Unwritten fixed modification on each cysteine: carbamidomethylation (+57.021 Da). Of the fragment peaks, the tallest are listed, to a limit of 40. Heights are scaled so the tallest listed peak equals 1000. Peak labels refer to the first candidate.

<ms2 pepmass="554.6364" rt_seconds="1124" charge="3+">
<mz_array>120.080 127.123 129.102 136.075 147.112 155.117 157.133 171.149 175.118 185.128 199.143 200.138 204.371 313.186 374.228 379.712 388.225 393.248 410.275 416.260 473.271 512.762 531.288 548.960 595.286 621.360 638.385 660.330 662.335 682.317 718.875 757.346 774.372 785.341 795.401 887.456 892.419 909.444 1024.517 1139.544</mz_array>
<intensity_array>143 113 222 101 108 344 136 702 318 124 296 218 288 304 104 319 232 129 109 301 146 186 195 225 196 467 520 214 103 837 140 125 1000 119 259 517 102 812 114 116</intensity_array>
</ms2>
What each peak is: [(127.123, "a1"), (155.117, "b1"), (157.133, "internal AL-CO"), (175.118, "y1"), (185.128, "internal AL"), (379.712, "b7-NH3^2"), (388.225, "b7^2"), (393.248, "b4-NH3"), (410.275, "b4"), (416.260, "y3"), (512.762, "y8^2"), (531.288, "y4"), (548.960, "p-NH3^3"), (621.360, "b6-NH3"), (638.385, "b6"), (660.330, "y5"), (662.335, "y11^2"), (718.875, "y12^2"), (757.346, "y6-NH3"), (774.372, "y6"), (887.456, "y7"), (1024.517, "y8"), (1139.544, "y9")]
Proposed sequence: (+26)-KALAIDHLNEDQLR
Confidence in the match: 85%
Lower-ranked matches: anything else, probability 15%
Modifications: an acetaldehyde adduct on the N-terminus; Calculated monoisotopic mass: 1660.8897 Da; Matched intensity: 55%; Backbone bonds with an ion: 12 of 13; Protein match: Troponin T, cardiac muscle (Tnnt2, P50752); Species: Mus musculus

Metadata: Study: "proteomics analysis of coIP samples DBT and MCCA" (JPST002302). Taxonomy: Mus musculus. Experimental condition: genotype: wild type; treatment: anti-MCCA antibody pull-down. Proteolysis was carried out with trypsin. For these measurements the instrument was Q Exactive and fragmentation was done by HCD.